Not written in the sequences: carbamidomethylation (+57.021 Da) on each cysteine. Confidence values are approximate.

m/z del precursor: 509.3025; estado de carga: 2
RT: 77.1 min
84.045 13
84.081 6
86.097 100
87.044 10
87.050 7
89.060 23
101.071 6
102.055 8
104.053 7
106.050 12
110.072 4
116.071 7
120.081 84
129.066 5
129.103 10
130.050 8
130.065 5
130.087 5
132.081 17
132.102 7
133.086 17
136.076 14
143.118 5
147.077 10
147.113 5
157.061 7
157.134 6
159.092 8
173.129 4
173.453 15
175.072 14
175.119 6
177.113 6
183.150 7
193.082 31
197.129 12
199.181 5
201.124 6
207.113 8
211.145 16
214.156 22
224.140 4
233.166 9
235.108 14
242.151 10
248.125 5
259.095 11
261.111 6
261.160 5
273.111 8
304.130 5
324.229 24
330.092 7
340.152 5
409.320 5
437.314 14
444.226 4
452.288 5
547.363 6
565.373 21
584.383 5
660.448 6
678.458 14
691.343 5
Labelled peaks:
- 84.045: Imm-Q-NH3
- 86.097: Imm-L/I
- 101.071: a1
- 106.050: y1
- 120.081: Imm-F
- 175.072: y2-H2O
- 183.150: internal-IP-CO
- 193.082: y2
- 207.113: internal-FS-CO
- 211.145: internal-IP
- 214.156: a2
- 224.140: b2-H2O
- 233.166: internal-IF-CO
- 235.108: internal-FS
- 242.151: b2
- 261.160: internal-IF
- 324.229: internal-IPL
- 340.152: y3
- 437.314: internal-IPLI
- 452.288: b4
- 547.363: b5-H2O
- 565.373: b5
- 584.383: internal-PLIIF
- 660.448: b6-H2O
- 678.458: b6
Putative IDs:
- QIPLIIFSS	confident
Molecular formula: C49H80N10O13
Mass error: -0.2 ppm
Bonds covered: 6 of 8
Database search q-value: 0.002
Observed mass: 1016.590 Da
Cleavage: one end was not made by the enzyme
Stretches of unproven order: Q1-I2, P3-L4

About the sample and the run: Conditions of this sample: organism: mouse cecal microbiota; treatment: 100% U-13C glucose labelling; medium: deoxygenated M9 medium with 0.3 g/L sodium thioglycolate; setting: anaerobic incubation. Cleavage enzyme: trypsin. Spectra were recorded on Orbitrap Fusion Lumos using HCD fragmentation.